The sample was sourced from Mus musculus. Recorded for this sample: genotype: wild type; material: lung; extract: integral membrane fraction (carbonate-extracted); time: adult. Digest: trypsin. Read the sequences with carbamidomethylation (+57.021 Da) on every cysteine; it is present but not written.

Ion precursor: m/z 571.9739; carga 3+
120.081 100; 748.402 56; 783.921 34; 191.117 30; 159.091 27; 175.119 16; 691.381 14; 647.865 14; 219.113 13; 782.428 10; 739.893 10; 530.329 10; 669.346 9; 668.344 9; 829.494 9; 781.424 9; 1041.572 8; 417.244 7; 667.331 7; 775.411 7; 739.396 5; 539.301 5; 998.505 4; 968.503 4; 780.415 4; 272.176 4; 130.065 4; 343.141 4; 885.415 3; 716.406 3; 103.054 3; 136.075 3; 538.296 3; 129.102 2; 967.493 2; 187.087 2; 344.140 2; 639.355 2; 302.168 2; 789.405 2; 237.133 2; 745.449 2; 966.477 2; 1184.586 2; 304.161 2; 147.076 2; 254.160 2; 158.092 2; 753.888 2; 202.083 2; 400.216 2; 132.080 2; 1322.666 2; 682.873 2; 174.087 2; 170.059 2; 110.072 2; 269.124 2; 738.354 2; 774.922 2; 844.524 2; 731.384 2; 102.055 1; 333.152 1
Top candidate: FANSPRPDLWILER - near certain
Chemical formula: C79H120N22O21
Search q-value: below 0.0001
Source protein: Laminin subunit alpha-3 (Lama3, Q61789)
Order taken from the database: P5-R6, P7-D8
Peak identities:
120.081 100 (immonium F); 748.402 56 (y12++); 783.921 34 (y13++); 191.117 30 (a2); 159.091 27 (immonium W); 175.119 16 (y1); 691.381 14 (y11++); 647.865 14 (y10++); 219.113 13 (b2); 782.428 10 (?); 739.893 10 (y12-NH3++); 530.329 10 (y4); 669.346 9 (?); 668.344 9 (?); 829.494 9 (y6); 781.424 9 (?); 1041.572 8 (y8); 417.244 7 (y3); 667.331 7 (?); 775.411 7 (y13-NH3++); 739.396 5 (y12-H2O++); 539.301 5 (?); 998.505 4 (b9); 968.503 4 (?); 780.415 4 (?); 272.176 4 (?); 130.065 4 (?); 343.141 4 (?); 885.415 3 (b8); 716.406 3 (y5); 103.054 3 (?); 136.075 3 (?); 538.296 3 (?); 129.102 2 (?); 967.493 2 (?); 187.087 2 (?); 344.140 2 (?); 639.355 2 (y10-NH3++); 302.168 2 (?); 789.405 2 (?); 237.133 2 (?); 745.449 2 (?); 966.477 2 (?); 1184.586 2 (b10); 304.161 2 (y2); 147.076 2 (?); 254.160 2 (internal-PR); 158.092 2 (y1-NH3); 753.888 2 (?); 202.083 2 (internal-NS); 400.216 2 (y3-NH3); 132.080 2 (?); 1322.666 2 (?); 682.873 2 (y11-NH3++); 174.087 2 (internal-NS-CO); 170.059 2 (?); 110.072 2 (?); 269.124 2 (?); 738.354 2 (?); 774.922 2 (y13-H2O++); 844.524 2 (?); 731.384 2 (?); 102.055 1 (immonium E); 333.152 1 (b3)